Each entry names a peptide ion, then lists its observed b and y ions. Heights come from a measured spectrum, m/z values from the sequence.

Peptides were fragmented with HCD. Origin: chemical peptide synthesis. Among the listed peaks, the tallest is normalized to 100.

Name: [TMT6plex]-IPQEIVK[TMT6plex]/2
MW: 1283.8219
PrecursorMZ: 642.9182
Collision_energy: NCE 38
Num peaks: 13
343.254 100 b1
376.276 40 y1
440.307 1 b2
471.795 9 y6++
475.344 30 y2
568.366 2 b3
588.428 19 y3
697.408 8 b4
717.471 18 y4
810.492 5 b5
845.529 5 y5
909.561 3 b6
942.582 94 y6

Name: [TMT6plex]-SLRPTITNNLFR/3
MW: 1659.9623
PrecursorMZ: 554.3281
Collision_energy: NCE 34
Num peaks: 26
175.119 70 y1
293.697 53 b3++
317.202 6 b1
322.187 8 y2
342.224 1 b4++
382.706 2 y6++
392.748 4 b5++
430.286 11 b2
449.290 7 b6++
499.813 5 b7++
538.298 8 y9++
549.314 16 y4
556.835 34 b8++
586.387 4 b3
613.856 100 b9++
616.349 2 y10++
663.357 13 y5
670.398 49 b10++
672.891 3 y11++
743.933 19 b11++
764.405 28 y6
877.489 8 y7
978.537 3 y8
1075.589 15 y9
1112.662 1 b8
1226.705 2 b9

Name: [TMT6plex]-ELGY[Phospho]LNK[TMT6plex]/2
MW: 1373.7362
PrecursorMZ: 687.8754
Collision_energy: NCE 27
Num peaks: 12
359.213 100 b1
376.276 47 y1
472.297 63 b2
490.319 28 y2
529.318 18 b3
603.403 19 y3
772.348 18 b4
846.432 10 y4
885.432 8 b5
903.454 50 y5
999.475 25 b6
1016.538 38 y6

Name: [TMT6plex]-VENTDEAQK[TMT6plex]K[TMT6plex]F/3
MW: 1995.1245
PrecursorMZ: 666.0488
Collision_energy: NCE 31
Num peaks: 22
329.239 20 b1
440.805 6 y3++
458.281 17 b2
504.834 8 y4++
523.344 12 y2
540.352 37 y5++
572.324 7 b3
604.874 100 y6++
662.387 8 y7++
673.372 5 b4
712.911 9 y8++
737.401 14 b9++
769.933 21 y9++
788.399 56 b5
834.454 34 y10++
880.602 4 y3
917.441 15 b6
988.478 5 b7
1008.661 3 y4
1079.698 3 y5
1116.537 2 b8
1208.740 2 y6

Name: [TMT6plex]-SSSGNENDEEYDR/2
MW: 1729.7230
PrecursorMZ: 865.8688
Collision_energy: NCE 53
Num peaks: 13
175.119 100 y1
290.146 8 y2
317.202 33 b1
404.234 21 b2
453.209 10 y3
491.266 20 b3
548.288 25 b4
582.252 5 y4
662.331 24 b5
711.294 4 y5
791.373 5 b6
905.416 2 b7
1020.443 2 b8

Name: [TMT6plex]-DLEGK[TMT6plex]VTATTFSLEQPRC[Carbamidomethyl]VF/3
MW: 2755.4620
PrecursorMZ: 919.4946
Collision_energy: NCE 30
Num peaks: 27
345.197 65 b1
458.281 28 b2
501.305 36 b5++
550.839 55 b6++
587.324 41 b3
601.363 68 b7++
636.882 66 b8++
678.339 68 y5
687.406 74 b9++
737.930 51 b10++
806.398 50 y6
811.464 62 b11++
854.980 50 b12++
911.522 66 b13++
935.440 33 y7
976.043 100 b14++
1040.072 72 b15++
1048.524 17 y8
1085.580 41 y17++
1135.556 39 y9
1150.101 14 y18++
1206.643 28 y19++
1282.625 30 y10
1383.673 22 y11
1484.720 23 y12
1555.757 10 y13
1656.805 15 y14

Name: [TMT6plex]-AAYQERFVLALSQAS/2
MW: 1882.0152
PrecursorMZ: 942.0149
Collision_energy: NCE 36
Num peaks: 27
106.050 7 y1
177.087 4 y2
301.207 50 b1
305.146 7 y3
372.244 32 b2
392.178 3 y4
535.308 15 b3
548.293 10 b7++
597.827 27 b8++
654.369 48 b9++
663.366 22 b4
689.383 11 y7
689.888 100 b10++
746.430 67 b11++
789.946 52 b12++
792.409 15 b5
853.975 63 b13++
889.494 28 b14++
948.510 8 b6
1091.621 7 y10
1194.647 7 b8
1220.663 4 y11
1307.731 4 b9
1378.768 12 b10
1491.852 4 b11
1511.785 4 y13
1578.884 5 b12

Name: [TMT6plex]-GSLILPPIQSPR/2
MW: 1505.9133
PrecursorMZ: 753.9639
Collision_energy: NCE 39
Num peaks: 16
175.119 8 y1
272.172 17 y2
287.192 14 b1
359.204 7 y3
374.224 37 b2
397.730 3 y7++
487.308 72 b3
600.392 100 b4
697.399 10 y6
713.476 89 b5
794.452 86 y7
810.529 3 b6
907.536 24 y8
1020.620 14 y9
1133.704 6 y10
1220.736 4 y11

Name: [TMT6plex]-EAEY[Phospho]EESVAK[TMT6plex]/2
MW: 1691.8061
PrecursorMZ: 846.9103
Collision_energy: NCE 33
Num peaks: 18
359.213 100 b1
376.276 89 y1
430.250 47 b2
447.313 86 y2
546.381 20 y3
559.292 42 b3
633.413 37 y4
762.456 20 y5
802.322 14 b4
891.498 12 y6
931.365 15 b5
1060.407 16 b6
1134.528 9 y7
1147.439 7 b7
1246.508 12 b8
1263.571 5 y8
1317.545 15 b9
1334.608 18 y9

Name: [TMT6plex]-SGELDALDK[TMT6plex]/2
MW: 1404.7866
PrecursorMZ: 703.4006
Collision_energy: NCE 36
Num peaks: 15
317.202 16 b1
374.224 8 b2
376.276 100 y1
491.303 23 y2
503.266 38 b3
604.387 13 y3
616.350 13 b4
675.424 54 y4
731.377 85 b5
790.451 14 y5
802.414 23 b6
903.535 12 y6
915.498 16 b7
1030.525 52 b8
1089.599 13 y8

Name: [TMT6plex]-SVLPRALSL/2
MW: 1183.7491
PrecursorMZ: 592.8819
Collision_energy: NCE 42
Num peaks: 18
132.102 8 y1
219.134 22 y2
280.182 4 y5++
317.202 25 b1
332.218 1 y3
391.758 29 b5++
416.271 43 b2
427.276 6 b6++
483.819 9 b7++
527.335 9 b8++
529.355 100 b3
559.356 2 y5
626.407 3 b4
656.409 21 y6
769.493 8 y7
782.509 2 b5
853.546 1 b6
868.561 8 y8

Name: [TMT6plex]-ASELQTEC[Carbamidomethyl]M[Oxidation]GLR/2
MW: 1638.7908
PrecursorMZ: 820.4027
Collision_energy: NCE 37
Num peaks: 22
175.119 81 y1
288.203 8 y2
301.207 72 b1
345.224 33 y3
388.239 34 b2
492.260 2 y4
517.282 100 b3
562.265 1 y9++
630.366 63 b4
652.291 7 y5
670.303 1 y11++
758.425 74 b5
859.472 31 b6
882.381 4 y7
988.515 47 b7
1010.439 2 y8
1123.523 3 y9
1148.546 15 b8
1252.566 1 y10
1339.598 3 y11
1352.602 2 b10
1465.686 2 b11

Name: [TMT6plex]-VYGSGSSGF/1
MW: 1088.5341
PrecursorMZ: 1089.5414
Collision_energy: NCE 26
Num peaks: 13
329.239 94 b1
397.172 2 y4
454.193 2 y5
492.302 100 b2
541.225 5 y6
549.323 48 b3
598.247 7 y7
636.355 62 b4
693.377 47 b5
761.310 82 y8
780.409 84 b6
867.441 85 b7
924.462 65 b8

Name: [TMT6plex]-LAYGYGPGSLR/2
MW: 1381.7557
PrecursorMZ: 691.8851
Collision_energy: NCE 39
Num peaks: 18
175.119 80 y1
288.203 11 y2
343.254 100 b1
375.235 3 y3
414.291 83 b2
529.309 16 y5
577.355 33 b3
586.331 23 y6
634.376 54 b4
749.394 10 y7
797.440 47 b5
806.416 43 y8
854.461 70 b6
969.479 46 y9
1008.535 9 b8
1040.516 80 y10
1095.567 16 b9
1208.651 15 b10